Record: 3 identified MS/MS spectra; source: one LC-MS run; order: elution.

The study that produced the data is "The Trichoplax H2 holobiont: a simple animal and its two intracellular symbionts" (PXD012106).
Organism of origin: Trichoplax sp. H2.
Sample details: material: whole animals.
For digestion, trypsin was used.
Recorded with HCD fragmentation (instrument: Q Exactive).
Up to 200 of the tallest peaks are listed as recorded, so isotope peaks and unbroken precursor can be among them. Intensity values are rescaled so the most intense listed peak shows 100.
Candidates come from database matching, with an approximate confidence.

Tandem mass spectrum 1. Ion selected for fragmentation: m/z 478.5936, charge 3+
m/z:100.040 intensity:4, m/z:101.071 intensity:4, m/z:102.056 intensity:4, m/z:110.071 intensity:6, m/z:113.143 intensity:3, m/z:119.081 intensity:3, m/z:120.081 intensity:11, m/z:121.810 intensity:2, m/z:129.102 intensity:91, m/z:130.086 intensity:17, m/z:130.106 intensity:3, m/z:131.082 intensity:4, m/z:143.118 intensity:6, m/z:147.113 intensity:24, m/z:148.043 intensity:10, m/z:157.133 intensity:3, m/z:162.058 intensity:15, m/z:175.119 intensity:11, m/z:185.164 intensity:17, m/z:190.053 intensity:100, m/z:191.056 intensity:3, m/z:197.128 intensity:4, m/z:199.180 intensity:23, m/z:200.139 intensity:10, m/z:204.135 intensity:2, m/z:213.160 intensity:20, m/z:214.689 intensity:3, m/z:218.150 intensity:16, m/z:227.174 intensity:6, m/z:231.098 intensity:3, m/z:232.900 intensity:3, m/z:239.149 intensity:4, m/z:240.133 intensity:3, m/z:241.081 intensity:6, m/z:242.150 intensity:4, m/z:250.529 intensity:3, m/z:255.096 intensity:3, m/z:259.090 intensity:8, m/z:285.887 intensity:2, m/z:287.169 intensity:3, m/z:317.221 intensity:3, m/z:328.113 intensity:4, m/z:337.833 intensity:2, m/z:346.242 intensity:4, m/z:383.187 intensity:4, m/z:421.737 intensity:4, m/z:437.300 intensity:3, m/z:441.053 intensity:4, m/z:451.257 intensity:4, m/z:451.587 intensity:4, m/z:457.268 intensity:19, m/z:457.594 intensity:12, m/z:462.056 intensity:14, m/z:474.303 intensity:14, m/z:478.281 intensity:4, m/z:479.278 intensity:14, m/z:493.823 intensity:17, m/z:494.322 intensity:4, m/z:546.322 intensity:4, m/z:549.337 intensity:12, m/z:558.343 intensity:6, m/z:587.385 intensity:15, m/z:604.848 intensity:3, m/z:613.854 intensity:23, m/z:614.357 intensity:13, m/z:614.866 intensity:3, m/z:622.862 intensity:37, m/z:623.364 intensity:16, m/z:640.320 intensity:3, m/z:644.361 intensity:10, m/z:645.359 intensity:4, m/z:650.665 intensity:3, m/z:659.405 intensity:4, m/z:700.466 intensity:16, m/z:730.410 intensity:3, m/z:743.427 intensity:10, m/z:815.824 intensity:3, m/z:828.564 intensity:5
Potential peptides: {"[Acetyl]-M[Oxidation]EESAKLIQKAK": "secure, 99%"}
Formula: C61H108N16O21S; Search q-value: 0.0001; Neutral mass: 1432.759 Da; Stretches of unproven order: S4-A5
Matched peaks:
190.053 → b1
129.102 → y1-H2O
622.862 → y11^2+
147.113 → y1
199.180 → LI-CO internal
613.854 → y11-H2O^2+
493.823 → y9^2+
130.086 → y1-NH3
218.150 → y2
700.466 → y6
623.364 → y11^2+ 13C
162.058 → a1
587.385 → y5
474.303 → y4
614.357 → y11-H2O^2+ 13C
549.337 → y10-H2O^2+
200.139 → y2-H2O
259.090 → EE internal
558.343 → y10^2+
227.174 → LI internal
241.081 → EE-H2O internal
828.564 → y7
101.071 → immonium Q
494.322 → y9^2+ 13C
102.056 → immonium E
346.242 → y3
242.150 → IQ internal
130.106 → y1-H2O 13C
255.096 → b2-CH4SO
287.169 → SAK internal
191.056 → b1 13C
231.098 → EE-CO internal

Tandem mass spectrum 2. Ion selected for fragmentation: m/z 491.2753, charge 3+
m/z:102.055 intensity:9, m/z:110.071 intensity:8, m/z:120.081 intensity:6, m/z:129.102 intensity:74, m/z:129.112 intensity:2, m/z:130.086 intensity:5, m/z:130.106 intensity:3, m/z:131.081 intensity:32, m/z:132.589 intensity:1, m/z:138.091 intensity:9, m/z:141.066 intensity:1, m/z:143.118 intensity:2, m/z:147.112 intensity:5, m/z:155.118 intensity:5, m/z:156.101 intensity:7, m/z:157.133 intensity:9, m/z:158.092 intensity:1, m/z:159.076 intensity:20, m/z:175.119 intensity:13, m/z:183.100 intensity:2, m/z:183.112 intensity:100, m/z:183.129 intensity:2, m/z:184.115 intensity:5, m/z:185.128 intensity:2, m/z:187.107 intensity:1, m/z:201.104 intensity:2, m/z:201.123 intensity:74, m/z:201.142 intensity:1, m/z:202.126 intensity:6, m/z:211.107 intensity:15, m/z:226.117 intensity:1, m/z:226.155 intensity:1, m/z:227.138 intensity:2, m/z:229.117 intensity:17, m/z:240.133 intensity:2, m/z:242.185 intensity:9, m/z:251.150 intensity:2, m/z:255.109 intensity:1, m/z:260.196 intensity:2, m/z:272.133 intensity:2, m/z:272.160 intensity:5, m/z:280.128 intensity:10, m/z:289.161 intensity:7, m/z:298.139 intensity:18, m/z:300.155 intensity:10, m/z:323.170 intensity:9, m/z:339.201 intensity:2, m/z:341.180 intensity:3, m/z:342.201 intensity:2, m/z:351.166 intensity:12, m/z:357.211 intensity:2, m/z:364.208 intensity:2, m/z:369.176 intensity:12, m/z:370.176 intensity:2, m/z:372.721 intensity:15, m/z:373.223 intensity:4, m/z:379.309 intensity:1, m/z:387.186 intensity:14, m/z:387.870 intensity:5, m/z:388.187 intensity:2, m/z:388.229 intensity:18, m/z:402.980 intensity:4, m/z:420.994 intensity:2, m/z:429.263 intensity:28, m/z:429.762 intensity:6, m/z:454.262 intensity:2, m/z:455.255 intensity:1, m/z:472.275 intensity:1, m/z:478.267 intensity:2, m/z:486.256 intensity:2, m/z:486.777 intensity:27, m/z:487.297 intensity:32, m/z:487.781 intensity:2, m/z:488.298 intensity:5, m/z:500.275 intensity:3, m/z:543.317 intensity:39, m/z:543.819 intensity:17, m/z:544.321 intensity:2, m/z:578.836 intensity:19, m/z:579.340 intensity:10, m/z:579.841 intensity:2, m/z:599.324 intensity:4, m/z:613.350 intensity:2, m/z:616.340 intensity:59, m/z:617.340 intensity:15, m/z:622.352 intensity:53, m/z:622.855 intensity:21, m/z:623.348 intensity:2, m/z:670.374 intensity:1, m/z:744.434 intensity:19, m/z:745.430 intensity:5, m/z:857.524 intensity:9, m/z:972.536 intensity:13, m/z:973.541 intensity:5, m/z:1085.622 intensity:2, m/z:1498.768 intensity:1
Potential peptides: {"EVSAIDLKEVVNR": "secure, 99%"}
Formula: C63H110N18O22; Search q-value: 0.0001; Neutral mass: 1470.804 Da; Stretches of unproven order: E1-V2
Matched peaks:
201.123 → a2
616.340 → y5
622.352 → y11^2+
543.317 → y9^2+
131.081 → SA-CO internal
487.297 → y4
429.263 → y7^2+
486.777 → y8^2+
622.855 → y11^2+ 13C
159.076 → SA internal
744.434 → y6
578.836 → y10^2+
388.229 → y3
298.139 → b3-H2O
229.117 → b2
543.819 → y9^2+ 13C
211.107 → b2-H2O
372.721 → y6^2+
617.340 → y5 13C
387.186 → b4
972.536 → y8
175.119 → y1
369.176 → b4-H2O
300.155 → AID internal
579.340 → y10^2+ 13C
157.133 → AI-CO internal
857.524 → y7
242.185 → LK internal
102.055 → a1
289.161 → y2
429.762 → y7^2+ 13C
202.126 → a2 13C
272.160 → SAI internal
488.298 → y4 13C
973.541 → y8 13C
373.223 → y6^2+ 13C
500.275 → b5
185.128 → AI internal
579.841 → y10^2+ 13C2
357.211 → DLK internal
486.256 → DLKE internal
544.321 → y9^2+ 13C2
478.267 → y8-NH3^2+
342.201 → IDL internal
613.350 → y11-H2O^2+
388.187 → b4 13C
272.133 → y2-NH3
364.208 → y6-NH3^2+
370.176 → b4-H2O 13C
129.112 → immonium R
1085.622 → y9
472.275 → a5
158.092 → y1-NH3
141.066 → SA-H2O internal
187.107 → VS internal

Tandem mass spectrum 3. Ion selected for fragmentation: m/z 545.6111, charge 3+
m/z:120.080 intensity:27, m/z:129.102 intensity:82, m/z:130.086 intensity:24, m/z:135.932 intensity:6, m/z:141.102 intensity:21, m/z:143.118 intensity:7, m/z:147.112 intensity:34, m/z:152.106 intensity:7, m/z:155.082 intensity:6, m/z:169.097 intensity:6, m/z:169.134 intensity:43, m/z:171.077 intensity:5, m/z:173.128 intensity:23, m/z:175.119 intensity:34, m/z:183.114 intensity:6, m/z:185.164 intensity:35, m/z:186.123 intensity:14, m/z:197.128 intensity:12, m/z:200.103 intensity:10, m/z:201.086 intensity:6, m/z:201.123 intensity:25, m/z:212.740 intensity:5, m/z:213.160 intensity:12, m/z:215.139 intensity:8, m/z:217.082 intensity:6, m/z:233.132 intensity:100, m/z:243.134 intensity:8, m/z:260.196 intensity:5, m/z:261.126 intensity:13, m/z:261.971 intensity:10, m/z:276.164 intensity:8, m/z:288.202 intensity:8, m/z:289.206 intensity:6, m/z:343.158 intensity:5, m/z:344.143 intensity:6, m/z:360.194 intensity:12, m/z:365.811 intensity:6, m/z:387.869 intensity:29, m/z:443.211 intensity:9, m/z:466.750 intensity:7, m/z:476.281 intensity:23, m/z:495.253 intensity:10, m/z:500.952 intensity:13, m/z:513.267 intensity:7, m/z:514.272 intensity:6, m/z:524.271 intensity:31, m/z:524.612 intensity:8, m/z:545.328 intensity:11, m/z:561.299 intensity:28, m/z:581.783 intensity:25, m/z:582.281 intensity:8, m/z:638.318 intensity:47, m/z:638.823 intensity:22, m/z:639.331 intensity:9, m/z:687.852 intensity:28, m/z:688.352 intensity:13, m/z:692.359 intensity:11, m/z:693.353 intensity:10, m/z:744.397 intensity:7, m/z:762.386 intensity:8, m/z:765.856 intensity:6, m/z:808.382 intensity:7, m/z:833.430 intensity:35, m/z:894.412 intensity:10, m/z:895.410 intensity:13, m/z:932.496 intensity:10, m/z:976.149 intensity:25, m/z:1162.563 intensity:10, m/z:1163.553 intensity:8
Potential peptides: {"M[Oxidation]IVIDDVAC[Carbamidomethyl]LRGEK": "secure, 99%"}
Formula: C68H119N19O23S2; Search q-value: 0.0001; Neutral mass: 1633.811 Da; Stretches of unproven order: C9-E13
Matched peaks:
233.132 → a2
129.102 → y1-H2O
638.318 → y11^2+
833.430 → y7
147.112 → y1
524.271 → y9^2+
687.852 → y12^2+
581.783 → y10^2+
130.086 → y1-NH3
638.823 → y11^2+ 13C
261.126 → b2
688.352 → y12^2+ 13C
197.128 → b2-CH4SO
360.194 → b3
932.496 → y8
1162.563 → y10
639.331 → b6-CH4SO
443.211 → VIDD internal
582.281 → y10^2+ 13C
762.386 → y6
466.750 → y8^2+
744.397 → y13^2+
344.143 → IDD internal